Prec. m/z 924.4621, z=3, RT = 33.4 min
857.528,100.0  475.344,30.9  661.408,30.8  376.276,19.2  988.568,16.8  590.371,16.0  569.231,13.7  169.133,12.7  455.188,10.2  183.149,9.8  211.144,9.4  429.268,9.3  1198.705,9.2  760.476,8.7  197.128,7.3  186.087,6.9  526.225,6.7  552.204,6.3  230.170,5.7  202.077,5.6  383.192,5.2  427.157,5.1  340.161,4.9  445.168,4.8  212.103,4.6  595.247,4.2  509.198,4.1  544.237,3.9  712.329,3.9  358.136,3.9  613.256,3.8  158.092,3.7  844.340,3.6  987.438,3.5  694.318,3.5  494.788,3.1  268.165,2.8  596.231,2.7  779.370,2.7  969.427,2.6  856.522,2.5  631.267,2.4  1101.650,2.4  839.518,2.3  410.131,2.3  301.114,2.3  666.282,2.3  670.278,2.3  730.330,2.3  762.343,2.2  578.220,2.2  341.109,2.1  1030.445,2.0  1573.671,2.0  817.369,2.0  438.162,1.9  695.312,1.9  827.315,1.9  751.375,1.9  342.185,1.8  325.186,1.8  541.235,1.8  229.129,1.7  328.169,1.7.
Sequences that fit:
#1 NADGSVSVSSTPNQDNPLMPVADVK[TMT6plex] [99%]
Formula: C113[13C]4H192N31[15N]O43S
Theoretical neutral mass: 2770.3646 Da
Error: -0.1 ppm
Intensity explained: 87%
Measured neutral mass: 2770.364 Da
Order not shown by the fragments: N1-A2, S10-N16
Interpreted peaks: 158.09: a2+ | 169.13: internal PV-CO | 183.15: internal PL-CO | 186.09: b2+ | 197.13: internal PV | 211.14: internal PL | 212.10: internal PN | 230.17: intact tag | 268.17: internal PVA | 301.11: b3+ | 325.19: internal NPL | 328.17: internal MPV | 340.16: internal PNQ | 341.11: b4-NH3+ | 342.19: internal PLM | 358.14: b4+ | 376.28: y1+ | 383.19: internal PVAD | 427.16: b5-H2O+ | 429.27: y6++ | 445.17: b5+ | 455.19: internal PNQD | 475.34: y2+ | 494.79: y7++ | 526.23: b6-H2O+ | 544.24: b6+ | 569.23: internal PNQDN | 590.37: y3+ | 613.26: b7-H2O+ | 631.27: b7+ | 661.41: y4+ | 666.28: internal PNQDNP | 712.33: b8-H2O+ | 730.33: b8+ | 760.48: y5+ | 817.37: b9+ | 839.52: y6-H2O+ | 857.53: y6+ | 987.44: b11-H2O+ | 988.57: y7+ | 1101.65: y8+ | 1198.71: y9+ | 1573.67: b16+

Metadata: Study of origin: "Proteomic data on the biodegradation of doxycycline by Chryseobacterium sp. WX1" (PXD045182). Species sampled: Chryseobacterium sp. P567. The sample: strain: WX1; material: cells; time: 24 h; medium: doxycycline degradation medium. The enzyme used for digestion was trypsin. The instrument in this experiment was Orbitrap Exploris 480; ions were fragmented by HCD.